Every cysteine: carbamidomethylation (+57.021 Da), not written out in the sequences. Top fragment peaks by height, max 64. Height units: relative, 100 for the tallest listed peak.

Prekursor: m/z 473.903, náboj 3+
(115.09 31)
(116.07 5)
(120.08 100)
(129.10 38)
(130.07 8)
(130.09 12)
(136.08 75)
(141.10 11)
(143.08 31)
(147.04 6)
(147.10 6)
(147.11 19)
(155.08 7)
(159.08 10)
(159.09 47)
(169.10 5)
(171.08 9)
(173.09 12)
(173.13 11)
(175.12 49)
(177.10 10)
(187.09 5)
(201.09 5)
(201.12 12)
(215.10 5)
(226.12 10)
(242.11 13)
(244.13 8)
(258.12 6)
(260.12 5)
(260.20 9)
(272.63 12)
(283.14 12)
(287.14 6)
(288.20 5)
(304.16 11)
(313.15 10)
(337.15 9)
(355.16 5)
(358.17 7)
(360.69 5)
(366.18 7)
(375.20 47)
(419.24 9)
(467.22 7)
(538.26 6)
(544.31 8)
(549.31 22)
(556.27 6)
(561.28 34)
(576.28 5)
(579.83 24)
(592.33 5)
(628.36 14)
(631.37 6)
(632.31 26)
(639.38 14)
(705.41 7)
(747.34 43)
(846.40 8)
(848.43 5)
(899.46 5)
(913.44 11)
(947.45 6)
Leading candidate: AASTAATVDAWAER
Conf.: 0.98
Also possible: none
Molecular formula: C60H94N18O22 | Calculated mass: 1418.6790 Da | Explained intensity: 41% | Backbone bonds with an ion: 8 of 13 | Species: Chlamydomonas reinhardtii | Measured neutral mass: 1418.687 Da
Peak identities:
115.09,a2
143.08,b2
159.09,imm. W
175.12,y1
226.12,int TAA-H2O
242.11,int AST-H2O
244.13,int TAA
260.12,int AST
272.63,y4-NH3++
287.14,y2-NH3
304.16,y2
313.15,b4-H2O
358.17,y3-NH3
375.20,y3
556.27,b7-H2O
561.28,y4
632.31,y5
747.34,y6
947.45,y8

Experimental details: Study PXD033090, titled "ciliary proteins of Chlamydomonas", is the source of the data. Sample organism: Chlamydomonas reinhardtii. Recorded for this sample: strain: 21gr (CC-1690, mt+); genotype: wild type; material: cilia. Enzyme: trypsin. Recorded with HCD fragmentation (instrument: Q Exactive HF).